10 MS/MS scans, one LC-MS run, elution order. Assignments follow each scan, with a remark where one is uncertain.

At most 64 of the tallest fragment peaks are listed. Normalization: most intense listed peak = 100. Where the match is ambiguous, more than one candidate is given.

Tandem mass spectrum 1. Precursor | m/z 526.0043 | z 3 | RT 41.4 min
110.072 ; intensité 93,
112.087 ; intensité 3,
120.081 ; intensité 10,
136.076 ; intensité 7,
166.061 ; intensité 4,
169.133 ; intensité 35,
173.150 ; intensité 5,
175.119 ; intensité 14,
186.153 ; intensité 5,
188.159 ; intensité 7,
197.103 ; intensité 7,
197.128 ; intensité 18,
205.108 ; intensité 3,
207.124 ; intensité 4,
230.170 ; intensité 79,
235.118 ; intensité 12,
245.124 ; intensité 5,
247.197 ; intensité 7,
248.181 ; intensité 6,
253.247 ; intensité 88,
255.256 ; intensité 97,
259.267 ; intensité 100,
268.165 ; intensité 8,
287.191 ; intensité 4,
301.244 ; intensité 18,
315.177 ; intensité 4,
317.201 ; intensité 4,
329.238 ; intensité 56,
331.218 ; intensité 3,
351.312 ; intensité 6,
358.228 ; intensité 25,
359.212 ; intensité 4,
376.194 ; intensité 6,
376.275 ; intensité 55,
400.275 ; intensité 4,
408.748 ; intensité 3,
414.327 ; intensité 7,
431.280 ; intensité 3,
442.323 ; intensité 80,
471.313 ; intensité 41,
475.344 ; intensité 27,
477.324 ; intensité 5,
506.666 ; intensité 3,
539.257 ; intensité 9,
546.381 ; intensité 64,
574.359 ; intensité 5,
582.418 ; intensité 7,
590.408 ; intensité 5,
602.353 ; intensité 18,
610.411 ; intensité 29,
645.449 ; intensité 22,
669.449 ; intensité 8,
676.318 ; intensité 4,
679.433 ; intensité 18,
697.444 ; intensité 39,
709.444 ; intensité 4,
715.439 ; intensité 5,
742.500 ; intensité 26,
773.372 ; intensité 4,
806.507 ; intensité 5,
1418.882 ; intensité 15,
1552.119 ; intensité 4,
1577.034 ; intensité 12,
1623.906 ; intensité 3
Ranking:
1. (tmt)-VIPASHPVAVK(tmt)	0.99
Observed mass: 1574.991 Da
Ion assignments: {"y1+": 376.275, "y2+": 475.344, "y3+": 546.381, "y4+": 645.449, "y5+": 742.500, "b1+": 329.238, "b2+": 442.323, "b4+": 610.411, "b5+": 697.444, "b5-H2O+": 679.433, "b6-H2O++": 408.748, "a1+": 301.244, "a2+": 414.327, "a4+": 582.418, "a5+": 669.449, "int PV-CO": 169.133, "int PV": 197.128, "int HP-CO": 207.124, "int HP": 235.118, "int PVA": 268.165, "Imm-H": 110.072, "intact tag": 230.170}

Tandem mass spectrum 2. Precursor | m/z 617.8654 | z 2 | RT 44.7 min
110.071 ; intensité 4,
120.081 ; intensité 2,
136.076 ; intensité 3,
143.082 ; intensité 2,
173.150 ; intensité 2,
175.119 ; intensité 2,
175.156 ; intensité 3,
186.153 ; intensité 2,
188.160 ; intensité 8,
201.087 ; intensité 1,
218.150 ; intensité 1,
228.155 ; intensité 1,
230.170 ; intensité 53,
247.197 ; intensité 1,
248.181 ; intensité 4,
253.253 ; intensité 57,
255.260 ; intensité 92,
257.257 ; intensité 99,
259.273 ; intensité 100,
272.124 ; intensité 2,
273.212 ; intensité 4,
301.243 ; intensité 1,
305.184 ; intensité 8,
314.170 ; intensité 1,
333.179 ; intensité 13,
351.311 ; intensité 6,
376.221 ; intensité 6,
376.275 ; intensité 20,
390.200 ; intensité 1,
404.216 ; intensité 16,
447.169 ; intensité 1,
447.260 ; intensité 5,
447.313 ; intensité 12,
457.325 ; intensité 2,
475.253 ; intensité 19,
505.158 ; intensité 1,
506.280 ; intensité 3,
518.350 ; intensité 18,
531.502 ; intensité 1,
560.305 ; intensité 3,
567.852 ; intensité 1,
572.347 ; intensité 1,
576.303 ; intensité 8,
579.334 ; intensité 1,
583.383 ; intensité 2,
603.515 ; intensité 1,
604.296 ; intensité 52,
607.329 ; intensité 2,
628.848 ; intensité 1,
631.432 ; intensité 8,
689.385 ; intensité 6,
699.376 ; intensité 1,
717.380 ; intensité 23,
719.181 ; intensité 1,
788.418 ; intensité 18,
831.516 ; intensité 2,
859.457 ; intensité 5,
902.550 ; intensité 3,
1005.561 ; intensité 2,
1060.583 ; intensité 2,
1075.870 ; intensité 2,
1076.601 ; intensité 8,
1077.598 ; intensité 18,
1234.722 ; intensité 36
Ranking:
1. [+229.1629]-CAAEIAAK[+229.1629]	0.90
Observed mass: 1233.716 Da
Ion assignments: {"y1+": 376.275, "y2+": 447.313, "y3+": 518.350, "y4+": 631.432, "y6+": 831.516, "y7+": 902.550, "b1+": 333.179, "b2+": 404.216, "b3+": 475.253, "b4+": 604.296, "b5+": 717.380, "b6+": 788.418, "b7+": 859.457, "b5-H2O+": 699.376, "a1+": 305.184, "a2+": 376.221, "a3+": 447.260, "a4+": 576.303, "a5+": 689.385, "parent+": 1234.722, "int AAE": 272.124, "int AEI": 314.170, "intact tag": 230.170}

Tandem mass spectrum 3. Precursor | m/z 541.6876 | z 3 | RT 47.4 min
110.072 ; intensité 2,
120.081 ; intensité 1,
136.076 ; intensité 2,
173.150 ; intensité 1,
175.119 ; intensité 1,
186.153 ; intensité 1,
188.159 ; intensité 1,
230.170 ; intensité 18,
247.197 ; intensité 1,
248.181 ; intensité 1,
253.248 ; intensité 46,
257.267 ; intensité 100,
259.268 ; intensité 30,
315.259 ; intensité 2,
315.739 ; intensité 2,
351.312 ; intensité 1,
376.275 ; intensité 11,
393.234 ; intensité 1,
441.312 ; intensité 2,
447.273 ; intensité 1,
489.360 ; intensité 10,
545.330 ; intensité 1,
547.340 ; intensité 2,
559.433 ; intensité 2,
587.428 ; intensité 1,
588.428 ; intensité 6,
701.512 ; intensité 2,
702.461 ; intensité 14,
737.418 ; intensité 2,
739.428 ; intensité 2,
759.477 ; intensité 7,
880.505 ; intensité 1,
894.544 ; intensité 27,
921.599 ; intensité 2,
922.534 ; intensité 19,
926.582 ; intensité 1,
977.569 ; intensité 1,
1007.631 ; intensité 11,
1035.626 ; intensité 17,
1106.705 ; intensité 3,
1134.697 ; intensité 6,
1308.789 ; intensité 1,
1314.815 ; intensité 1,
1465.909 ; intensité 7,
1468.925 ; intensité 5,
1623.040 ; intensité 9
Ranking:
1. (tmt)-K(tmt)N(deam)GYIVIK(tmt)	0.99
Observed mass: 1622.041 Da
Ion assignments: {"y1+": 376.275, "y2+": 489.360, "y3+": 588.428, "y4+": 701.512, "y6+": 921.599, "b1+": 587.428, "b2+": 702.461, "b3+": 759.477, "b4+": 922.534, "b5+": 1035.626, "b6+": 1134.697, "a1+": 559.433, "a4+": 894.544, "a5+": 1007.631, "parent+": 1623.040, "Imm-Y": 136.076, "intact tag": 230.170}

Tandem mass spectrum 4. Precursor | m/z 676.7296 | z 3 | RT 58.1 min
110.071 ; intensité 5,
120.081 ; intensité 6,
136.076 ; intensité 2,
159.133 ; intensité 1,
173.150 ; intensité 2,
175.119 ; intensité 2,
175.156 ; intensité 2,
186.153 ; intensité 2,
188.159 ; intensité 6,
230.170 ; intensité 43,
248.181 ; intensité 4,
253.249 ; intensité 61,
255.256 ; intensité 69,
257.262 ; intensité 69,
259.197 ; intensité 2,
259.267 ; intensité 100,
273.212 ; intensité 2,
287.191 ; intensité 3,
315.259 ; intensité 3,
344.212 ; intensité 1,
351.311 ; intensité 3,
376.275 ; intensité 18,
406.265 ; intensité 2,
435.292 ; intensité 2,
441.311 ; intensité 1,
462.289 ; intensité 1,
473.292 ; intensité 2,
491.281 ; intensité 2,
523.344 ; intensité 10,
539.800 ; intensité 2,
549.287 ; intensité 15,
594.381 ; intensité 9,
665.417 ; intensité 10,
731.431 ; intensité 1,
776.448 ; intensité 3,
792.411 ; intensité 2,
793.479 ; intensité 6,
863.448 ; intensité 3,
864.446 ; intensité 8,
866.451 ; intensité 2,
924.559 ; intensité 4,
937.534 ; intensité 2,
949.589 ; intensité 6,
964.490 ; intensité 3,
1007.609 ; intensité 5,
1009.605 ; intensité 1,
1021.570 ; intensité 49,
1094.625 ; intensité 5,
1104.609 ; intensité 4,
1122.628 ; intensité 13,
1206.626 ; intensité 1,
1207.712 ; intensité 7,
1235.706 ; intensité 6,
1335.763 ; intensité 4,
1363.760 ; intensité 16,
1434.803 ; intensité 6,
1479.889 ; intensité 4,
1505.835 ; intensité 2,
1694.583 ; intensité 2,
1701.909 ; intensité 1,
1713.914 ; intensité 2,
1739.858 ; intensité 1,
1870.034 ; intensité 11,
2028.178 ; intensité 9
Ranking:
1. (tmt)-GFDK(tmt)N(deam)TIQAAFK(tmt)	0.99
Observed mass: 2027.167 Da
Ion assignments: {"y1+": 376.275, "y2+": 523.344, "y3+": 594.381, "y4+": 665.417, "y5+": 793.479, "y7+": 1007.609, "y9+": 1479.889, "b1+": 287.191, "b3+": 549.287, "b5+": 1021.570, "b6+": 1122.628, "b7+": 1235.706, "b8+": 1363.760, "b9+": 1434.803, "b10+": 1505.835, "y5-NH3+": 776.448, "b6-H2O+": 1104.609, "a1+": 259.197, "a2+": 406.265, "a6+": 1094.625, "a7+": 1207.712, "a8+": 1335.763, "parent+": 2028.178, "Imm-F": 120.081, "intact tag": 230.170}

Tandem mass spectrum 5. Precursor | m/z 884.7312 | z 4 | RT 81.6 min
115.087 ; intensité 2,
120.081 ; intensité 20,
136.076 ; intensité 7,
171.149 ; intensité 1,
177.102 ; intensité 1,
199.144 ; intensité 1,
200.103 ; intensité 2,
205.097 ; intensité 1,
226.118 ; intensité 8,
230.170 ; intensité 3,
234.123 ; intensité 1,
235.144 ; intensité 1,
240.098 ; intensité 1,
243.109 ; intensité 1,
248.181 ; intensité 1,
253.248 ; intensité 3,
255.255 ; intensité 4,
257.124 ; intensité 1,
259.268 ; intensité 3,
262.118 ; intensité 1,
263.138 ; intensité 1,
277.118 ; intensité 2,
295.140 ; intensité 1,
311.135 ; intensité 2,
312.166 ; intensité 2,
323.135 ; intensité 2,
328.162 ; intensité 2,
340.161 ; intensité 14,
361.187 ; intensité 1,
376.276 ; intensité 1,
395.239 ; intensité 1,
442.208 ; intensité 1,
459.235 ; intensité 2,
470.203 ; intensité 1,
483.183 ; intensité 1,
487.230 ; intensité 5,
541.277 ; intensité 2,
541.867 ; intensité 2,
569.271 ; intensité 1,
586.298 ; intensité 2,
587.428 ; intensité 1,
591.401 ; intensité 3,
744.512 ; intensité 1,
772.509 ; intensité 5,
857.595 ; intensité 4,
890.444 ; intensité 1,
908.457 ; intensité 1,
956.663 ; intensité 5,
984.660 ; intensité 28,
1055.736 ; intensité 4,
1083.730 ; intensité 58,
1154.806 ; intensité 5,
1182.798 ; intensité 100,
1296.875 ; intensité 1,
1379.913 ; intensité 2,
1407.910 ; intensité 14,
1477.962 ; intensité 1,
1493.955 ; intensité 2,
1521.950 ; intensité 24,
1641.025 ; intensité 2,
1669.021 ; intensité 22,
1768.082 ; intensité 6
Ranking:
1. (tmt)-K(tmt)GQLVVVPQNFVVAEQAGEEEGLEYVVF	0.90
Observed mass: 3534.896 Da
Ion assignments: {"b1+": 587.428, "b3+": 772.509, "b5+": 984.660, "b6+": 1083.730, "b7+": 1182.798, "b9+": 1407.910, "b10+": 1521.950, "b11+": 1669.021, "b12+": 1768.082, "a3+": 744.512, "a5+": 956.663, "a6+": 1055.736, "a7+": 1154.806, "a9+": 1379.913, "a10+": 1493.955, "a11+": 1641.025, "int VV-CO": 171.149, "int VV": 199.144, "int QA": 200.103, "int PQ": 226.118, "int NF-CO": 234.123, "int YV-CO": 235.144, "int QN": 243.109, "int QAG": 257.124, "int NF": 262.118, "int YV": 263.138, "int PQN": 340.161, "int NFV": 361.187, "int PQNF": 487.230, "int PQNFV": 586.298, "Imm-F": 120.081, "Imm-Y": 136.076, "intact tag": 230.170}

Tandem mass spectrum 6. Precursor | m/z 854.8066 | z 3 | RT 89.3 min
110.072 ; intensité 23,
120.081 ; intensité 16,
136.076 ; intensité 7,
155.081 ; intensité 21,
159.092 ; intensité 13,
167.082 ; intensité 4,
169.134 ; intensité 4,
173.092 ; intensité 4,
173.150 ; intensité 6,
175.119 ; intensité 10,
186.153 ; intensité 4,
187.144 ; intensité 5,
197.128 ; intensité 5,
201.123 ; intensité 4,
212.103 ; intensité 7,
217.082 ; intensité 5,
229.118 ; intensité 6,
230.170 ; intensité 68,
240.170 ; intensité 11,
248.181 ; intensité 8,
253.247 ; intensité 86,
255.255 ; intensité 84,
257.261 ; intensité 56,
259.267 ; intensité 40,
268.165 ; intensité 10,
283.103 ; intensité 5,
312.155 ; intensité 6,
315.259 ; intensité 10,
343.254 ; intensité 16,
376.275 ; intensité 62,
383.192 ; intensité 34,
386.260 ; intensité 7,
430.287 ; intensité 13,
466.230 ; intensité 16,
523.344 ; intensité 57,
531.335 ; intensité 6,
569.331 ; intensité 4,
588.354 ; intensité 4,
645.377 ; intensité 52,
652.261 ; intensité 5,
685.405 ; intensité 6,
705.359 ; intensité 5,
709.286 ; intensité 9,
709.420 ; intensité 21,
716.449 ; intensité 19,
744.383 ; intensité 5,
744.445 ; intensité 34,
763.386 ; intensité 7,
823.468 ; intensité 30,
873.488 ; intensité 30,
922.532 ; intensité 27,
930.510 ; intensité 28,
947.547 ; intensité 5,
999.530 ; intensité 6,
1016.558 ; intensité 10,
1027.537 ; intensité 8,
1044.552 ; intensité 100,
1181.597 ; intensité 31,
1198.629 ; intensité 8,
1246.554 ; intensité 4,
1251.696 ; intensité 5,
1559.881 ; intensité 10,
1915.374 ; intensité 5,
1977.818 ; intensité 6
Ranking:
1. (tmt)-LSTGGVEGNPGIDTIVNWFK(tmt)	0.99
Observed mass: 2561.398 Da
Ion assignments: {"y1+": 376.275, "y2+": 523.344, "y3+": 709.420, "y4+": 823.468, "y5+": 922.532, "y8+": 1251.696, "b1+": 343.254, "b2+": 430.287, "b3+": 531.335, "b4+": 588.354, "b5+": 645.377, "b6+": 744.445, "b7+": 873.488, "b8+": 930.510, "b9+": 1044.552, "b11+": 1198.629, "b11-NH3+": 1181.597, "a1+": 315.259, "a6+": 716.449, "a9+": 1016.558, "int PG": 155.081, "int VE-CO": 201.123, "int NP": 212.103, "int DT": 217.082, "int VE": 229.118, "int PGI": 268.165, "int PGID": 383.192, "Imm-F": 120.081, "Imm-W": 159.092, "intact tag": 230.170}

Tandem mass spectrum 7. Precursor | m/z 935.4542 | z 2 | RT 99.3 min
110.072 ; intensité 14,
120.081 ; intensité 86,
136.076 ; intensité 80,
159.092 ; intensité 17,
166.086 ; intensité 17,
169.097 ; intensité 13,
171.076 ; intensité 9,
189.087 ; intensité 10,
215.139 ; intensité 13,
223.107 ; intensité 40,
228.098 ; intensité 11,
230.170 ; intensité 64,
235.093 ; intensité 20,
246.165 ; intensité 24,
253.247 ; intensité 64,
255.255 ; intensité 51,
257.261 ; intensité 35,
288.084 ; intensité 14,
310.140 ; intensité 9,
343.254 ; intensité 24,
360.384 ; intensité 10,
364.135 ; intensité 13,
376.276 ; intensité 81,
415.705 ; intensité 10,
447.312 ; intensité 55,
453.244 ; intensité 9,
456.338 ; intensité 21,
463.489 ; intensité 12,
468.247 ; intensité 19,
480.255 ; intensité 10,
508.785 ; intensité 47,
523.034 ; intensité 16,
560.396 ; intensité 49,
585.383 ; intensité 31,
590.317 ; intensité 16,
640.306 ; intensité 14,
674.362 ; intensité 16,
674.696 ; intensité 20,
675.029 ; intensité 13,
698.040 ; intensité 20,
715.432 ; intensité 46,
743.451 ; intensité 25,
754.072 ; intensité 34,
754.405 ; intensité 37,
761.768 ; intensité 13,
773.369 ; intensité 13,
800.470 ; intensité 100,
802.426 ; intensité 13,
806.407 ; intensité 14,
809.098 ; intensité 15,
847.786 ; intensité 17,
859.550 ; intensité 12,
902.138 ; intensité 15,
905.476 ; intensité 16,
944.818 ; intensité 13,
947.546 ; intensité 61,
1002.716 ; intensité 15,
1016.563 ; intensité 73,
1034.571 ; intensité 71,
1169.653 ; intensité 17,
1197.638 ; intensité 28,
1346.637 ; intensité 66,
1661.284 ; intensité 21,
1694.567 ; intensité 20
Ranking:
1. [+229.1629]-LIESAGFSYC[+45.9877]ITSGF	0.90
Observed mass: 1868.894 Da
Ion assignments: {"y1+": 166.086, "y2+": 223.107, "y3+": 310.140, "b1+": 343.254, "b2+": 456.338, "b3+": 585.383, "b5+": 743.451, "b6+": 800.470, "b7+": 947.546, "b8+": 1034.571, "b9+": 1197.638, "b10+": 1346.637, "b8-H2O+": 1016.563, "int C[+45.9877]IT": 364.135, "Imm-F": 120.081, "Imm-Y": 136.076, "intact tag": 230.170}

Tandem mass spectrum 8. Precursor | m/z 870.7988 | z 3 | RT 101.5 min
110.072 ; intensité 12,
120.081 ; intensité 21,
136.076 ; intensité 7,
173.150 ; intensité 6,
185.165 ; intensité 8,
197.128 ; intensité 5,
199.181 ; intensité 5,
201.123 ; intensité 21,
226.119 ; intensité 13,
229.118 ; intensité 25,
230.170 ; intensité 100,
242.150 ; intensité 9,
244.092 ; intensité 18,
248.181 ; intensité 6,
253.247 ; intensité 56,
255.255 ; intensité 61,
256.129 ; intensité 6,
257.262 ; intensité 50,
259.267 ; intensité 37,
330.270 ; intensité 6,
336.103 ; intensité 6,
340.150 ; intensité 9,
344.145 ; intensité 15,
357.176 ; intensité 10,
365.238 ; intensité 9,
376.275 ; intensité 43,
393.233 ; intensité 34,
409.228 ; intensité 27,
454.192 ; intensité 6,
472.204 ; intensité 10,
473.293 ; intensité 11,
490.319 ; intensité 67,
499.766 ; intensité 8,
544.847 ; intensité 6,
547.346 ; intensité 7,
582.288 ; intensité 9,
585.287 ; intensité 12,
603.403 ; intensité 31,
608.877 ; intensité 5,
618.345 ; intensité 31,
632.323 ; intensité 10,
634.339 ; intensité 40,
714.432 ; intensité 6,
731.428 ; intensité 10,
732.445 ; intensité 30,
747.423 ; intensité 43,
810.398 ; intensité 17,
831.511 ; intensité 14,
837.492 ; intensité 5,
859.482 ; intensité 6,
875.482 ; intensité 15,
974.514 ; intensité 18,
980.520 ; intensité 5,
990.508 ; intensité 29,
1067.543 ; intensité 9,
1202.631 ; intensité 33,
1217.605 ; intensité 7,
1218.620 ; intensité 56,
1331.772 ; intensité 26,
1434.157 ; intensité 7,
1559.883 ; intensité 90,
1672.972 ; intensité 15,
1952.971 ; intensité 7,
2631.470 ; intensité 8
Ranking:
1. [+229.1629]-YP[+15.9949]QLQDLDILVSC[+45.9877]VEINK[+229.1629]	0.35
Observed mass: 2609.375 Da
Ion assignments: {"y1+": 376.275, "y2+": 490.319, "y3+": 603.403, "y4+": 732.445, "y5+": 831.511, "y7+": 1067.543, "b1+": 393.233, "b3+": 634.339, "b4+": 747.423, "b5+": 875.482, "b6+": 990.508, "b8+": 1218.620, "y2-NH3+": 473.293, "y4-H2O+": 714.432, "a1+": 365.238, "int VSC[+45.9877]": 336.103, "int DLD": 344.145, "int LQD": 357.176, "int QDLD": 472.204, "Imm-Y": 136.076, "intact tag": 230.170}

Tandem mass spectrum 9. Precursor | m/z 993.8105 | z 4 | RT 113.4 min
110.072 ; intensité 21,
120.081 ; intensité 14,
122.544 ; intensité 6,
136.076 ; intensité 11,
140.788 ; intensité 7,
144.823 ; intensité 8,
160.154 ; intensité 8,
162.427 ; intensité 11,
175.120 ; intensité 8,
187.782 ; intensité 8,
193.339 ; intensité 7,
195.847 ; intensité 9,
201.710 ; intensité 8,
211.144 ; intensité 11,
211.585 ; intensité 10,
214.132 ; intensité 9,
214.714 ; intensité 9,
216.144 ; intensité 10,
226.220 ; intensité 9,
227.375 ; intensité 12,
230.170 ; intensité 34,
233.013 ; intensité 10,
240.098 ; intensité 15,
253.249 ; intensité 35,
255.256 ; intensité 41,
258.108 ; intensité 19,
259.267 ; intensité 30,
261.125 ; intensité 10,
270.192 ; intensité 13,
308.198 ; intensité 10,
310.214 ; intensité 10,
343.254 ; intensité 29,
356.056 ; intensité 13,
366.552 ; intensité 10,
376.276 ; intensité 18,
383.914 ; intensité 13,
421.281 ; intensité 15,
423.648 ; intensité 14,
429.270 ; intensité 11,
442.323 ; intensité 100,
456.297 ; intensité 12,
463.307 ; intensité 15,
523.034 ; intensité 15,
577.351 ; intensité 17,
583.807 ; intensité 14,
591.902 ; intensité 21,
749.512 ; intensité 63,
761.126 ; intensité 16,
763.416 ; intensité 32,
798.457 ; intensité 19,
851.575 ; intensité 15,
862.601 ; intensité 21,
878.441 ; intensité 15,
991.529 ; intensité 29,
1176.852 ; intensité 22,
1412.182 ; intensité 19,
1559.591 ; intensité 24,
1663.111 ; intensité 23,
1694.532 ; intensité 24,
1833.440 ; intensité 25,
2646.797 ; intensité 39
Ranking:
1. (tmt)-LVPPLIITEQEIEQAADILSQTLHVLDAN(deam)NSK(tmt)	0.85
Observed mass: 3971.213 Da
Ion assignments: {"y1+": 376.276, "y2+": 463.307, "y3+": 577.351, "y5+": 763.416, "y6+": 878.441, "y7+": 991.529, "b1+": 343.254, "b2+": 442.323, "b5+": 749.512, "b6+": 862.601, "int AAD": 258.108, "int PPL": 308.198, "int PPLI": 421.281, "Imm-H": 110.072, "intact tag": 230.170}

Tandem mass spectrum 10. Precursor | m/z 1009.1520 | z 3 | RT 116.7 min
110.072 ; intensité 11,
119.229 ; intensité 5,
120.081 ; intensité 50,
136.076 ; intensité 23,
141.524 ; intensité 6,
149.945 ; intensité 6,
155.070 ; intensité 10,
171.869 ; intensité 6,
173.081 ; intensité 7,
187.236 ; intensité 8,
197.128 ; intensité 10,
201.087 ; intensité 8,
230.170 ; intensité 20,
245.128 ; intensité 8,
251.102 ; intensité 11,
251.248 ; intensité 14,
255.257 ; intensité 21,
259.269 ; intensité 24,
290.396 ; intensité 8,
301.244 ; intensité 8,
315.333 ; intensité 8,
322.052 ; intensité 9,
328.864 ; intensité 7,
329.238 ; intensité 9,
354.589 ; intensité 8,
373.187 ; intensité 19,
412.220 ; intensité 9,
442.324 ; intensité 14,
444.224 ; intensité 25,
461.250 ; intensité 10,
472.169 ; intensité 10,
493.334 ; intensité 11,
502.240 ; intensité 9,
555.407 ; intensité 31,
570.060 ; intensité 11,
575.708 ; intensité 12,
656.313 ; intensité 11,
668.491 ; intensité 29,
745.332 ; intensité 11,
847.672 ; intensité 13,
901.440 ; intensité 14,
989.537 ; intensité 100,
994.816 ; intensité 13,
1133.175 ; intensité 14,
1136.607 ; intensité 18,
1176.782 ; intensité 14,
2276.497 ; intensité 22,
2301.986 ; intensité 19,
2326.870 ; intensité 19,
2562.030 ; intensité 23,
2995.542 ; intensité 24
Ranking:
1. [+229.1629]-VLLLC[+45.9877]GDFMEDYEAMVPFQALQAF	0.90
Observed mass: 3024.434 Da
Ion assignments: {"b1+": 329.238, "b2+": 442.324, "b3+": 555.407, "b4+": 668.491, "b7+": 989.537, "b8+": 1136.607, "a1+": 301.244, "int C[+45.9877]GD": 322.052, "int PFQ": 373.187, "int PFQA": 444.224, "Imm-F": 120.081, "Imm-Y": 136.076, "intact tag": 230.170}

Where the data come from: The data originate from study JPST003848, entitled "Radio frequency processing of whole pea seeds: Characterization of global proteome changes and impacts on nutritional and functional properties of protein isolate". The sample was taken from Lathyrus oleraceus subsp. oleraceus. Conditions of this sample: material: seed protein isolate. The enzyme used for digestion was trypsin. Mass spectrometer used: Q Exactive.